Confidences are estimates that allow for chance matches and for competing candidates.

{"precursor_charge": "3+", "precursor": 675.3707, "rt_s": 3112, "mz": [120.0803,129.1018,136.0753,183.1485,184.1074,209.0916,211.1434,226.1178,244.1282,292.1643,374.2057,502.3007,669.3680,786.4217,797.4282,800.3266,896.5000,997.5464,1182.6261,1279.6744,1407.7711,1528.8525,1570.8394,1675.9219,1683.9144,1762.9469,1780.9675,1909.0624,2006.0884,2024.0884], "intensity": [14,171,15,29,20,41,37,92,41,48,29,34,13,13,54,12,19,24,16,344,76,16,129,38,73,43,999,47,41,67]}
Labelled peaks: [(669.3680, "y5"), (797.4282, "y6 +Q"), (896.5000, "y7 +V"), (997.5464, "y8 +T"), (1182.6261, "y10 +GQ"), (1279.6744, "y11 +P"), (1407.7711, "y12 +K"), (1570.8394, "y13 +Y"), (1683.9144, "y14 +I"), (1780.9675, "y15 +P"), (1909.0624, "y16 +K"), (244.1282, "b2 +DK"), (1762.9469, "y15-H2O"), (226.1178, "b2-H2O"), (2024.0884, "p"), (183.1485, "int(PI-CO)"), (211.1434, "int(PI)"), (292.1643, "int(YK)"), (374.2057, "int(PIY)"), (502.3007, "int(KPIY)"), (120.0803, "Imm-F"), (136.0753, "Imm-Y")]
Interpretation: DKPIYKPGQTVQFRIFS
Posterior probability: 99%
Chemical formula: C95H146N24O25; Calculated mass: 2023.0891 Da; Mass error: +0.6 ppm; Share of listed intensity explained: 86%; Bond coverage: 11 of 16; Protein: Pregnancy zone protein (LOC506828, F1MJK3); Location: 129-145; Organism: Bos taurus; Measured neutral mass: 2023.090 Da

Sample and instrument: The sample is from Bos taurus. The peptides went into the measurement without being digested by a protease.